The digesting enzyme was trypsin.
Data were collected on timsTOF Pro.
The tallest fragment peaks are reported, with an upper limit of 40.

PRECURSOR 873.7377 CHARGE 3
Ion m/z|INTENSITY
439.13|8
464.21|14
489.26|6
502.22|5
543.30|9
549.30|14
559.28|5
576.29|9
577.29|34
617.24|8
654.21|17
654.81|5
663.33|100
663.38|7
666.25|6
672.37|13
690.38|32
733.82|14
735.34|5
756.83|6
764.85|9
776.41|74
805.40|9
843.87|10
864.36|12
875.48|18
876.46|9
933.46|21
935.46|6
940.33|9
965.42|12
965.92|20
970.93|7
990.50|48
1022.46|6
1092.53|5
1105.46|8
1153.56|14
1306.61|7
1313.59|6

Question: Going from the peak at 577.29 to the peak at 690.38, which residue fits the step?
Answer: Gap: 113.09 | Match: leucine or isoleucine (L/I) | Residue mass: 113.08

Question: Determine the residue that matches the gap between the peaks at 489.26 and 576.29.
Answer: They sit 87.03 apart, and that matches serine (S) (residue mass 87.03).

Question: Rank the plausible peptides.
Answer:
  FTSQLLDQGTSQC(cam)YDVLSSDVQK (secure)

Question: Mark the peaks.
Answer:
489.26,y4
576.29,y5
663.33,y6
776.41,y7
875.48,y8
1153.56,y10
1313.59,y11
764.85,y13++
843.87,y15++
965.42,y17++
464.21,b4
577.29,b5
690.38,b6
805.40,b7
933.46,b8
1306.61,b12
559.28,b5-H2O
672.37,b6-H2O
549.30,a5
439.13,internal C(cam)YD
965.92,y17++ M+1

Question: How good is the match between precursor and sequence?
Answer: With a calculated m/z of 873.7463, the error comes to -9.8 ppm.